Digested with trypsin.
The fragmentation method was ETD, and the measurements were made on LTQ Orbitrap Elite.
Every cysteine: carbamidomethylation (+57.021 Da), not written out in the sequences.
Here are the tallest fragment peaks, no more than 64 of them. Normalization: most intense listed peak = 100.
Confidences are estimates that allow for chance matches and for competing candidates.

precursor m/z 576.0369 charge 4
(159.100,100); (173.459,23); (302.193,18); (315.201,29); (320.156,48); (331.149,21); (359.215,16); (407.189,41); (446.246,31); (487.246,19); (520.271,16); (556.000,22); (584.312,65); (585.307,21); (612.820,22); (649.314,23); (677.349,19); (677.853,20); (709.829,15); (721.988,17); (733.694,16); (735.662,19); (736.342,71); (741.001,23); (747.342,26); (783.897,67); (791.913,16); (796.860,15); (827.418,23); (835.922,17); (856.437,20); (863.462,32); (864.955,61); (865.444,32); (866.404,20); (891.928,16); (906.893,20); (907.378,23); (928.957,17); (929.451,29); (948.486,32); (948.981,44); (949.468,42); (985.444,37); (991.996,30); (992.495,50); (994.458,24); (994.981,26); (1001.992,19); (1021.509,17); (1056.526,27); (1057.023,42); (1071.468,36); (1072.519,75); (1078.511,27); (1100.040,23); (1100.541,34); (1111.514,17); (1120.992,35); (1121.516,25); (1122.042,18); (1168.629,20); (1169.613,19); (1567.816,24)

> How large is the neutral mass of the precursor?
It is 2300.118 Da, since (m/z − 1.00728) × 4 gives that value.

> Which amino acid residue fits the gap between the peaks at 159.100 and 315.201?
Spacing 156.101 -> arginine (R), residue mass 156.101.

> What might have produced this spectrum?
SSAGSLESNVEGSIISSPHMRR (prob. 99%)

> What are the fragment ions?
z1 at 159.10 | z2 at 315.20 | c4 at 320.16 | c5 at 407.19 | z3 at 446.25 | c6 at 520.27 | z10^2 at 584.31 | z11^2 at 612.82 | c7 at 649.31 | z12^2 at 677.35 | z12^2 13C at 677.85 | c8 at 736.34 | z14^2 at 783.90 | z15^2 at 827.42 | z16^2 at 891.93 | c19^2 at 928.96 | c19^2 13C at 929.45 | z17^2 at 948.49 | z17^2 13C at 948.98 | c10 at 949.47 | z18^2 at 992.00 | z18^2 13C at 992.50 | c20^2 at 994.46 | c21^2 at 1072.52 | c11 at 1078.51 | z10+1 at 1168.63

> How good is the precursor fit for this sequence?
The calculated m/z equals 576.0368; accordingly, the error equals +0.3 ppm.

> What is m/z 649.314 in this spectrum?
It is c7 at m/z 649.314: the first 7 residues (SSAGSLE), charge 1+.